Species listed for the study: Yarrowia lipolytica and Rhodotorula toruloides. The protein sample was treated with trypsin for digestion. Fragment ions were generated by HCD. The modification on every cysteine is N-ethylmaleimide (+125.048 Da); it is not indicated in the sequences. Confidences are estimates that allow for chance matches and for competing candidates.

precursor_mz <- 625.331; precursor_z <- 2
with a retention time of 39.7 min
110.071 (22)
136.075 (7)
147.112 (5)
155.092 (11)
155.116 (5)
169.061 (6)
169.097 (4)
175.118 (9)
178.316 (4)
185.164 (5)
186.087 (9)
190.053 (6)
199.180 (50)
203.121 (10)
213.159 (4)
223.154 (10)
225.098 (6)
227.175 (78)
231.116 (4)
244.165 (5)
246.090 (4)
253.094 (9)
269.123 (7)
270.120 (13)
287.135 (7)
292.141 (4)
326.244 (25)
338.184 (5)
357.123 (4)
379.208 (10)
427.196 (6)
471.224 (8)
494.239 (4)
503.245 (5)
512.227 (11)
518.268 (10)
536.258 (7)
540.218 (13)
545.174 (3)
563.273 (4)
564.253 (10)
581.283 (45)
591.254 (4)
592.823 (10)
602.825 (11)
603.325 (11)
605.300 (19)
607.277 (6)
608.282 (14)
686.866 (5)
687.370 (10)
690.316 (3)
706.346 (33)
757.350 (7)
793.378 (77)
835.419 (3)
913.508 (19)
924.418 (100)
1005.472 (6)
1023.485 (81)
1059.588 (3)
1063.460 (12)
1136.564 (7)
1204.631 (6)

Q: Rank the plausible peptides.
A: ILVMSTSGNTAR
Confidence in the match: almost certain, 99%
Not ruled out: none close

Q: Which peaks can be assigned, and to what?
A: 175.118 is y1, 518.268 is y5, 605.300 is y6, 706.346 is y7, 793.378 is y8, 924.418 is y9, 1023.485 is y10, 1136.564 is y11, 227.175 is b2, 326.244 is b3, 1005.472 is y10-H2O, 503.245 is y10-H2O(2+), 199.180 is a2, 185.164 is internal LV-CO, 203.121 is internal VM-CO, 213.159 is internal LV, 231.116 is internal VM, 269.123 is internal NTA-H2O, 287.135 is internal NTA